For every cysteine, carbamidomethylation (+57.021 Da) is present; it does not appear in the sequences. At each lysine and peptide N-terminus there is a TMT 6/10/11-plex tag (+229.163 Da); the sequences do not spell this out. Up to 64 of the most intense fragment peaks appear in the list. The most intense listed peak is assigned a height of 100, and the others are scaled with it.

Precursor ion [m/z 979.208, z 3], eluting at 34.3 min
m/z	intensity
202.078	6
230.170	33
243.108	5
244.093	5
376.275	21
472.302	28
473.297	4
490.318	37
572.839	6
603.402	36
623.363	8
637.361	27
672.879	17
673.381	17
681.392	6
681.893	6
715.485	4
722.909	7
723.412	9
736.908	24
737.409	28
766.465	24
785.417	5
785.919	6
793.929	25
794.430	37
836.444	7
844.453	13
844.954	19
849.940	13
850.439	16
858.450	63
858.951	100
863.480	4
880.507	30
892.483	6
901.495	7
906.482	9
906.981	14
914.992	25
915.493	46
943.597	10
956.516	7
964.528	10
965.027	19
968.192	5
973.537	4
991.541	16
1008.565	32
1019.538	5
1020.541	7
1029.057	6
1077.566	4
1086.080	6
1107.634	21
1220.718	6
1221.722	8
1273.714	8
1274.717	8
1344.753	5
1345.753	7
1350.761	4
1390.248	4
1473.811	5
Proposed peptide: QKLDNSEAQNELVQNYLNK 0.99
PTMs: only the fixed ones; Chemical formula: C119[13C]12H214N31[15N]3O41; Monoisotopic mass: 2934.6019 Da; Matched intensity: 85%; Backbone bonds with an ion: 15 of 18; Measured neutral mass: 2934.602 Da; Order not shown by the fragments: Q1-K2, L3-D4, N5-S6
Fragment assignments:
- 230.170: whole tag
- 243.108: int QN
- 244.093: int NE
- 376.275: y1
- 472.302: b4++
- 490.318: y2
- 572.839: b6++
- 603.402: y3
- 637.361: b7++
- 672.879: b8++
- 673.381: b8++ iso1
- 715.485: b2
- 736.908: b9++
- 737.409: b9++ iso1
- 766.465: y4
- 785.417: b10-NH3++
- 785.919: b10-NH3++ iso1
- 793.929: b10++
- 794.430: b10++ iso1
- 849.940: b11-NH3++
- 850.439: b11-NH3++ iso1
- 858.450: b11++
- 858.951: b11++ iso1
- 863.480: y5-NH3
- 880.507: y5
- 906.482: b12-NH3++
- 906.981: b12-NH3++ iso1
- 914.992: b12++
- 915.493: b12++ iso1
- 943.597: b4
- 964.528: b13++
- 965.027: b13++ iso1
- 973.537: p-NH3+++
- 991.541: y6-NH3
- 1008.565: y6
- 1107.634: y7
- 1220.718: y8
- 1221.722: y8 iso1
- 1273.714: b7
- 1274.717: b7 iso1
- 1344.753: b8
- 1345.753: b8 iso1

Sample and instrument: organism=Chryseobacterium sp. P567. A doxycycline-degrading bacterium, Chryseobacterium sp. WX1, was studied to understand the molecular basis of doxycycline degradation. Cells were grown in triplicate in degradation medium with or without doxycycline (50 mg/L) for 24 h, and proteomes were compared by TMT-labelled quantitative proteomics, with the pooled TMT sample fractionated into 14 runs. Experimental condition: strain: WX1; material: cells; time: 24 h; medium: doxycycline degradation medium. Protease for the digest: trypsin. For these measurements the instrument was Orbitrap Exploris 480 and fragmentation was done by HCD.